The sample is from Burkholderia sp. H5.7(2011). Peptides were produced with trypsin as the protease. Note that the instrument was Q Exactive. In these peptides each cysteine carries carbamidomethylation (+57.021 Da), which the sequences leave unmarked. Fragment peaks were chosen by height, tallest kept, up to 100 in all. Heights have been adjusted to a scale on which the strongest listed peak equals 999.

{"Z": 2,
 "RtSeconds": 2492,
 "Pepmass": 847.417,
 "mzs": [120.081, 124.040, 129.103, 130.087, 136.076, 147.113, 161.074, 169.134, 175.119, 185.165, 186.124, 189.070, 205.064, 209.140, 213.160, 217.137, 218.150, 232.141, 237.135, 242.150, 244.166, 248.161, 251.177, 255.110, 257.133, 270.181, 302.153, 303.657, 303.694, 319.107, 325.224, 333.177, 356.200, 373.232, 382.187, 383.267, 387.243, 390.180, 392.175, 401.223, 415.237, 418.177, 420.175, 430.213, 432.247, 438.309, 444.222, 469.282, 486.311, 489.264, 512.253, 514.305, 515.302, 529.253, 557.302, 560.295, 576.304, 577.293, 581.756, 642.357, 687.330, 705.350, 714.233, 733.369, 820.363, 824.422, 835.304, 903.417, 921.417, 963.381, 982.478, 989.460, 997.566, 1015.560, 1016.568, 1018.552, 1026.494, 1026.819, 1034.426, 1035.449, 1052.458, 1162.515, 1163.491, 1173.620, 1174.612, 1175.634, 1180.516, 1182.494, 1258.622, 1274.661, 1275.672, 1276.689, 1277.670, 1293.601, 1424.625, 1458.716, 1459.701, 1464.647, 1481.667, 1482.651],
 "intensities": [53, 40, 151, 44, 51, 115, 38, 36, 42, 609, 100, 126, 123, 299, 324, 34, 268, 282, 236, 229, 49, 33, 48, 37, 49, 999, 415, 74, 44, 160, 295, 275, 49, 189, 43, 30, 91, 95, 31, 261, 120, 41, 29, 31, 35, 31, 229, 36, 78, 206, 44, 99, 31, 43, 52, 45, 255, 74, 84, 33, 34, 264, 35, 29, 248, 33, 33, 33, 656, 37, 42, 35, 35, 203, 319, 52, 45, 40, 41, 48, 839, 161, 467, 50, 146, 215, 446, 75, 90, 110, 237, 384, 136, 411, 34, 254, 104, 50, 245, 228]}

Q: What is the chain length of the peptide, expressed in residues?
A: Length: 16 residues.

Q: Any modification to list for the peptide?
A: No reportable modification.

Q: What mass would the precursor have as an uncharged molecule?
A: 1692.819 Da, i.e. (m/z − 1.00728) × 2.

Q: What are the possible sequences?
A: VLGMLQMTDESGVDAK
Reliability: secure, 99%

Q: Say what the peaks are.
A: 147.11 = y_1; 218.15 = y_2; 333.18 = y_3; 432.25 = y_4; 489.26 = y_5; 576.30 = y_6; 705.35 = y_7; 820.36 = y_8; 921.42 = y_9; 1052.46 = y_10; 1180.52 = y_11; 1293.60 = y_12; 1424.63 = y_13; 1481.67 = y_14; 213.16 = b_2; 270.18 = b_3; 401.22 = b_4; 514.31 = b_5; 642.36 = b_6; 129.10 = y_1-H2O; 130.09 = y_1-NH3; 687.33 = y_7-H2O; 1162.52 = y_11-H2O; 1163.49 = y_11-NH3; 581.76 = y_11-H2O^2; 1464.65 = y_14-NH3; 185.17 = a_2; 486.31 = a_5; 161.07 = GM-CO internal; 189.07 = GM internal; 242.15 = LQ internal; 302.15 = LGM internal; 415.24 = LGML internal; 430.21 = GMLQ internal
Likely co-fragmented peptide: GM(+15.99)NVTGTPTIFLPDGR (2+, m/z 846.43): 175.12 = y_1; 205.06 = b_2; 232.14 = y_2; 319.11 = b_3; 418.18 = b_4; 444.22 = y_4; 557.30 = y_5; 1015.56 = y_9; 1173.62 = y_11